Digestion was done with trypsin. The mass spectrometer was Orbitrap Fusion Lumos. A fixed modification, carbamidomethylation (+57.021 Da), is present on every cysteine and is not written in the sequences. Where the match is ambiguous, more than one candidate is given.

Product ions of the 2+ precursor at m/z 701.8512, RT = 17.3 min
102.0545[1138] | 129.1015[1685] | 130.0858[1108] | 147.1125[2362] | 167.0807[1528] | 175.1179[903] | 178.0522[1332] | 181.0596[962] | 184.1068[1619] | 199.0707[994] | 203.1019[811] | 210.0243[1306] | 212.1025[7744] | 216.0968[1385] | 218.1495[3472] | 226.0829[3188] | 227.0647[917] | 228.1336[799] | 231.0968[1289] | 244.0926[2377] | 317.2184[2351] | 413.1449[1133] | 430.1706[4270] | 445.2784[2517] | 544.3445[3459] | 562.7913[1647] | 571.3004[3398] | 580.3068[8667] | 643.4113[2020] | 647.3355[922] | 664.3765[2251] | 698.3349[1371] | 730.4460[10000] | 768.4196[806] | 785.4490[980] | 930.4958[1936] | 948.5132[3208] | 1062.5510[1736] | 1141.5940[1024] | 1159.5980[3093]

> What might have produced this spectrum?
ENPNW[Dioxidation]SVVQVAK (0.90)

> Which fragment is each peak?
102.0545 -> a1 | 129.1015 -> y1-H2O | 130.0858 -> y1-NH3 | 147.1125 -> y1 | 184.1068 -> int NP-CO | 212.1025 -> int NP | 216.0968 -> a2 | 218.1495 -> y2 | 226.0829 -> b2-H2O | 227.0647 -> b2-NH3 | 228.1336 -> int VQ | 244.0926 -> b2 | 317.2184 -> y3 | 430.1706 -> int PNW[Dioxidation] | 445.2784 -> y4 | 544.3445 -> y5 | 571.3004 -> y10-H2O++ | 580.3068 -> y10++ | 643.4113 -> y6 | 730.4460 -> y7 | 930.4958 -> y8-H2O | 948.5132 -> y8 | 1062.5510 -> y9 | 1141.5940 -> y10-H2O | 1159.5980 -> y10

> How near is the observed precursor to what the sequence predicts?
The calculated m/z is 701.8517, so the error is -0.7 ppm.

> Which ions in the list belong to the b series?
b2.

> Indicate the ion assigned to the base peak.
m/z 730.4460 represents y7, namely the last 7 residues (SVVQVAK), charge 1+.

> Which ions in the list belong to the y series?
y1, y2, y3, y4, y5, y6, y7, y8, y9 and y10.